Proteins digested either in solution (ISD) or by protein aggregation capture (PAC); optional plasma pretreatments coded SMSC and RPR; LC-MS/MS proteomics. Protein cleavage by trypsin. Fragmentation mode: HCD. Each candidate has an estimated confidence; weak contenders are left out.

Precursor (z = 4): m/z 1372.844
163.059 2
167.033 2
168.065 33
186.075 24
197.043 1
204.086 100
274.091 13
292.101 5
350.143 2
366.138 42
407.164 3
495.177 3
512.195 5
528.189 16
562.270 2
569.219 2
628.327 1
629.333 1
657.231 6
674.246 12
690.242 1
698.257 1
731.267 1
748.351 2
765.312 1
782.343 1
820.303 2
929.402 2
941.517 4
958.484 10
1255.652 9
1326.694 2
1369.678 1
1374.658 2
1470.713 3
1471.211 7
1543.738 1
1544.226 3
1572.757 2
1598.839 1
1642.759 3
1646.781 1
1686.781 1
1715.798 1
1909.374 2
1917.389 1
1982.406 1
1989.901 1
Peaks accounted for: y5 at 562.270, y6 at 748.351, y8 at 958.484, y11 at 1255.652, y11++ at 628.327, y12 at 1326.694, b7 at 782.343, b8 at 929.402, b7-NH3 at 765.312, oxonium HexNAc-2H2O at 168.065, oxonium HexNAc-H2O at 186.075, oxonium HexNAc at 204.086, oxonium NeuAc-H2O at 274.091, oxonium NeuAc at 292.101, oxonium HexHexNAc at 366.138, oxonium HexHexNAcFuc at 512.195, oxonium Hex2HexNAc at 528.189, oxonium HexHexNAcNeuAc at 657.231, Y1++ at 1470.713, Y1+Fuc++ at 1543.738, Y1++ 13C at 1471.211
Matches:
1) NPNNDQVFPN(+2748.97)GTLAPSIPIWGGSWR via the M+2 peak 0.90
Formula: C229H353N41O113; Theoretical neutral mass: 5485.3136 Da; Explained intensity: 83%; Bonds covered: 7 of 24; Neutral mass: 5487.347 Da (M+2 peak); Order taken from the database: N1-V7, P9-L13, P15-I17, P18-I19, G21-R25